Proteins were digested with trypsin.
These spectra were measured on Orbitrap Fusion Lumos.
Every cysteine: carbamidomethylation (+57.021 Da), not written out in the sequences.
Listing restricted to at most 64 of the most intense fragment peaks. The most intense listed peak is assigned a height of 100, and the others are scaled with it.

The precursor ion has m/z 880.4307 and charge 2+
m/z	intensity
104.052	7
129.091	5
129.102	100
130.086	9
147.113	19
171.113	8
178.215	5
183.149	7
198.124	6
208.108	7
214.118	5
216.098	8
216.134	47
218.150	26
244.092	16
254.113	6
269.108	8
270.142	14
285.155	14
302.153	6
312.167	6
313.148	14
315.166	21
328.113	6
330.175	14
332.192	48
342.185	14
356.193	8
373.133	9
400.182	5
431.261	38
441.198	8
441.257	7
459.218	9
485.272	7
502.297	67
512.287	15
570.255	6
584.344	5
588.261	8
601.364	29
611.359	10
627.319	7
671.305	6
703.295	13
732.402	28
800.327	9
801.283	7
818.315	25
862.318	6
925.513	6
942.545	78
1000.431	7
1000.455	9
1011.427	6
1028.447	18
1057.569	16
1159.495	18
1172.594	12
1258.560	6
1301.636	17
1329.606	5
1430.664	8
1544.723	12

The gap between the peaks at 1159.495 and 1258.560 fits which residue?
It works out to 99.065, which fits valine (V) (residue mass 99.068).

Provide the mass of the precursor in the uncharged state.
1758.847 Da, from (m/z − 1.00728) × 2.

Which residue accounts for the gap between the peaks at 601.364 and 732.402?
The spacing of 131.038 matches methionine (M), whose residue mass is 131.040.

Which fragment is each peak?
m/z 147.113: y1 +K
m/z 218.150: y2 +A
m/z 332.192: y3 +N
m/z 431.261: y4 +V
m/z 502.297: y5 +A
m/z 601.364: y6 +V
m/z 732.402: y7 +M
m/z 942.545: y9 +PI
m/z 1057.569: y10 +D
m/z 1172.594: y11 +D
m/z 1301.636: y12 +E
m/z 1544.723: y14 +NE
m/z 216.134: b2 +SK
m/z 330.175: b3 +N
m/z 459.218: b4 +E
m/z 588.261: b5 +E
m/z 818.315: b7 +DD
m/z 1028.447: b9 +PI
m/z 1159.495: b10 +M
m/z 1258.560: b11 +V
m/z 1329.606: b12 +A
m/z 129.102: y1-H2O
m/z 130.086: y1-NH3
m/z 315.166: y3-NH3
m/z 485.272: y5-NH3
m/z 584.344: y6-NH3
m/z 925.513: y9-NH3
m/z 198.124: b2-H2O
m/z 312.167: b3-H2O
m/z 313.148: b3-NH3
m/z 570.255: b5-H2O
m/z 801.283: b7-NH3
m/z 1011.427: b9-NH3
m/z 1000.455: a9
m/z 171.113: int. VA
m/z 214.118: int. VN
m/z 216.098: int. NE-CO
m/z 244.092: int. NE
m/z 285.155: int. AVN
m/z 302.153: int. MVA
m/z 328.113: int. DDP
m/z 342.185: int. PIM
m/z 356.193: int. AVNA
m/z 373.133: int. NEE
m/z 441.198: int. DDPI
m/z 512.287: int. PIMVA
m/z 611.359: int. PIMVAV
m/z 104.052: imm(M)

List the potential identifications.
SKNEEDDPIMVAVNAK
Confidence: 99%
Other possibilities: nothing close

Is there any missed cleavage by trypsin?
missed=1; after K2.

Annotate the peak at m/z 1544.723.
m/z 1544.723 is assigned as y14, that is, the last 14 residues (NEEDDPIMVAVNAK), charge 1+.

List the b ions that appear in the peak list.
b2, b3, b4, b5, b7, b9, b10, b11 and b12.